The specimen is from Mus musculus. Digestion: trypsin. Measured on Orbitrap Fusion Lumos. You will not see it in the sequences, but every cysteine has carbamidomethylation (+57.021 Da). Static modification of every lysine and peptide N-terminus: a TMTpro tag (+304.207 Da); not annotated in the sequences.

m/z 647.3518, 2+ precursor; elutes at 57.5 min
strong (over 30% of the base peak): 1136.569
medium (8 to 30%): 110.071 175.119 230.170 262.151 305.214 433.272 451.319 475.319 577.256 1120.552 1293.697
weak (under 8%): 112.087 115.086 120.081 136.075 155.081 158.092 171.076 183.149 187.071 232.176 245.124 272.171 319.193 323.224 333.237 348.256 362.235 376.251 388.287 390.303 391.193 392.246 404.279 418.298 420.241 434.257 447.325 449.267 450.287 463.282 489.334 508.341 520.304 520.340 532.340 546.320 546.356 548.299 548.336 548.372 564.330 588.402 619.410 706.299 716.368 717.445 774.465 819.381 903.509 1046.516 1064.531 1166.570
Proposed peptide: AVELDAESR
Assignment confidence: 0.70
Other candidates: AVLEDAESR (0.30)
Observed mass: 1292.689 Da
Matched peaks (first sequence):
* 112.087 = imm. R-NH3
* 158.092 = y1-NH3
* 175.119 = y1
* 245.124 = y2-NH3
* 262.151 = y2
* 305.214 = intact tag
* 348.256 = a1
* 376.251 = b1
* 391.193 = y3
* 447.325 = a2
* 475.319 = b2
* 577.256 = y5
* 717.445 = b4
* 819.381 = y7
* 903.509 = b6
* 1293.697 = prec